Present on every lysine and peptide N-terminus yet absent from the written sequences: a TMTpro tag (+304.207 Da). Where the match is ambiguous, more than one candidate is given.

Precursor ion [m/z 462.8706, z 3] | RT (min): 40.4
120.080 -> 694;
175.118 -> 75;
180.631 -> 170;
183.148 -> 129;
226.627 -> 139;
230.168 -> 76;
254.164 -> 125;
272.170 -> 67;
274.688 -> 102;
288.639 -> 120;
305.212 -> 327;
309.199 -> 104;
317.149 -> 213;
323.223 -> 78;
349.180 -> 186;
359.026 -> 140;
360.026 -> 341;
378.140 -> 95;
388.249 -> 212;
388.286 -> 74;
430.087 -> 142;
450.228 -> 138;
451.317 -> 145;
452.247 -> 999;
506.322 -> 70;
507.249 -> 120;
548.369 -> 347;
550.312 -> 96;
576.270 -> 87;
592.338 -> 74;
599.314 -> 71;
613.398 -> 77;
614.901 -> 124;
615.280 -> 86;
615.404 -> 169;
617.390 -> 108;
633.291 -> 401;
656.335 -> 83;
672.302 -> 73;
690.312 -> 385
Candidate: M[+15.9949]FGGS[+79.9663]GTSSR, 0.99
Calculated monoisotopic mass: 1385.5971 Da | Error: -5.1 ppm | Explained intensity: 55% | Backbone bonds with an ion: 7 of 9 | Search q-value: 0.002 | Observed mass: 1385.590 Da
Assignments: 120.080 is Imm-F, 175.118 is y1, 288.639 is y6-H3PO4^2, 305.212 is whole tag, 317.149 is y7-H3PO4^2, 349.180 is y3, 450.228 is y4, 452.247 is b1, 507.249 is y5, 576.270 is y6-H3PO4, 592.338 is b3-CH4SO, 599.314 is b2, 633.291 is y7-H3PO4, 656.335 is b3, 690.312 is y8-H3PO4

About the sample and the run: Enzyme used for proteolysis: trypsin. Ion dissociation was performed by HCD.